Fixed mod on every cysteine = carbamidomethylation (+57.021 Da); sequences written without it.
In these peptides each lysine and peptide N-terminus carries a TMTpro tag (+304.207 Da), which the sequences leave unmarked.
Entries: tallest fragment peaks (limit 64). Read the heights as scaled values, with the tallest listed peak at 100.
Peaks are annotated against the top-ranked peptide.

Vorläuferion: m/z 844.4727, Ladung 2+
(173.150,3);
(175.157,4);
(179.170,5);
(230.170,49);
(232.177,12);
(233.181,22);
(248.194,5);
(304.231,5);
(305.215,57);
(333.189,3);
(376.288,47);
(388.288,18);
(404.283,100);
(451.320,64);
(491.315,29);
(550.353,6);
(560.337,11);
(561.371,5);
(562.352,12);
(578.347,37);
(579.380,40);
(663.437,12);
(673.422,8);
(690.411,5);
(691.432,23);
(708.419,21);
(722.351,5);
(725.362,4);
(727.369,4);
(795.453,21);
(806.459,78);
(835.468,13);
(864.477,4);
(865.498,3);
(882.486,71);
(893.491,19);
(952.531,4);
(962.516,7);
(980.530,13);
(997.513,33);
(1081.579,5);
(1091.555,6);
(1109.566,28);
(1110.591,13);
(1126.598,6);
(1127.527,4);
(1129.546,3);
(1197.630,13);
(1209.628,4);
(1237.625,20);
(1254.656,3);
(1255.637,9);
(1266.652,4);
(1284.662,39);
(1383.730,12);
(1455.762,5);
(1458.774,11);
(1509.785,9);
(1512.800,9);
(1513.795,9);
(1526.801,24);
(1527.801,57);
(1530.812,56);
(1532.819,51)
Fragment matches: 305.215 tag ion | 376.288 a1 | 404.283 b1 | 451.320 y1 | 491.315 b2 | 550.353 a3 | 560.337 b3-18 | 561.371 y2-18 | 562.352 y2-17 | 578.347 b3 | 579.380 y2 | 663.437 a4 | 673.422 b4-18 | 690.411 y3-18 | 691.432 b4 | 708.419 y3 | 795.453 y4 | 806.459 b5 | 835.468 prec-18^2 | 864.477 y5-18 | 865.498 a6 | 882.486 y5 | 893.491 b6 | 952.531 a7 | 962.516 b7-18 | 980.530 b7 | 997.513 y6 | 1091.555 b8-18 | 1109.566 b8 | 1110.591 y7 | 1197.630 y8 | 1209.628 a9 | 1237.625 b9 | 1266.652 y9-18 | 1284.662 y9
Best match: VSSIDSSEQK - 99%
Modifications: only the fixed ones | Molecular formula: C59[13C]14H124N14[15N]4O26 | Share of listed intensity explained: 68% | Bonds covered: 9 of 9 | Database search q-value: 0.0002 | From protein: Rho GTPase-activating protein 12 (ARHGAP12, Q8IWW6) | Observed mass: 1686.931 Da | Order taken from the database: none

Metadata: The sample: organism: Homo sapiens; influenza A virus; strain: A549; material: cells; fraction: F13. Protease used: trypsin. Fragmentation mode: HCD.